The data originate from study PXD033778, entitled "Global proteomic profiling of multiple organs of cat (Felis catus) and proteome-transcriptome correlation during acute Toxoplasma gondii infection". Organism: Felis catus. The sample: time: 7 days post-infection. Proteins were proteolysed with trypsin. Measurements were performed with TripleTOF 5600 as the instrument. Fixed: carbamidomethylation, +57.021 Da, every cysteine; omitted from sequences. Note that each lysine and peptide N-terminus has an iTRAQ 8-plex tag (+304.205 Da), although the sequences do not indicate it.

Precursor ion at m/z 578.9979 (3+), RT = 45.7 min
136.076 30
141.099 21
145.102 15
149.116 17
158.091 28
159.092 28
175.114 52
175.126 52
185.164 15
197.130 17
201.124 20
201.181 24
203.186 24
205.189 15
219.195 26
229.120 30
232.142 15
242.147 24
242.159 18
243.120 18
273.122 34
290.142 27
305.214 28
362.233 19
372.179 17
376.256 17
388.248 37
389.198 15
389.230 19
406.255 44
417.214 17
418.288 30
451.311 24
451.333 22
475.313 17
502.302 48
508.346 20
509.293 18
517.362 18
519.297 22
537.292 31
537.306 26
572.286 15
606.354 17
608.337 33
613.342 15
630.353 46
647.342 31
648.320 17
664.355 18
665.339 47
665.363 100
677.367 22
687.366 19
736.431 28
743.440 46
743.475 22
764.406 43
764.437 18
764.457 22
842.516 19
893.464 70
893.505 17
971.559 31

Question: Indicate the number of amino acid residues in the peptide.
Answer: Its length is 13 residues.

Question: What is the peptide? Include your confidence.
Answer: TMAGVEVLQLVDR
Est. probability: 99%

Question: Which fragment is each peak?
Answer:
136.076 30 ?
141.099 21 ?
145.102 15 ?
149.116 17 ?
158.091 28 y1-NH3
159.092 28 ?
175.114 52 ?
175.126 52 ?
185.164 15 ?
197.130 17 ?
201.124 20 ?
201.181 24 ?
203.186 24 ?
205.189 15 ?
219.195 26 ?
229.120 30 ?
232.142 15 ?
242.147 24 ?
242.159 18 ?
243.120 18 ?
273.122 34 y2-NH3
290.142 27 y2
305.214 28 tag ion
362.233 19 ?
372.179 17 ?
376.256 17 ?
388.248 37 ?
389.198 15 ?
389.230 19 ?
406.255 44 b1
417.214 17 ?
418.288 30 ?
451.311 24 ?
451.333 22 ?
475.313 17 ?
502.302 48 y4
508.346 20 ?
509.293 18 ?
517.362 18 ?
519.297 22 b2-H2O
537.292 31 ?
537.306 26 b2
572.286 15 ?
606.354 17 ?
608.337 33 b3
613.342 15 y5-NH3
630.353 46 y5
647.342 31 b4-H2O
648.320 17 ?
664.355 18 ?
665.339 47 ?
665.363 100 b4
677.367 22 ?
687.366 19 ?
736.431 28 a5
743.440 46 y6
743.475 22 ?
764.406 43 ?
764.437 18 b5
764.457 22 ?
842.516 19 y7
893.464 70 b6
893.505 17 ?
971.559 31 y8

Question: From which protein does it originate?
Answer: procollagen-proline 3-dioxygenase (P3H2, A0ABI7Y524), residues 192 to 204.

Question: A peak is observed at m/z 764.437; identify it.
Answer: The m/z 764.437 peak is b5, meaning the first 5 residues (TMAGV), charge 1+.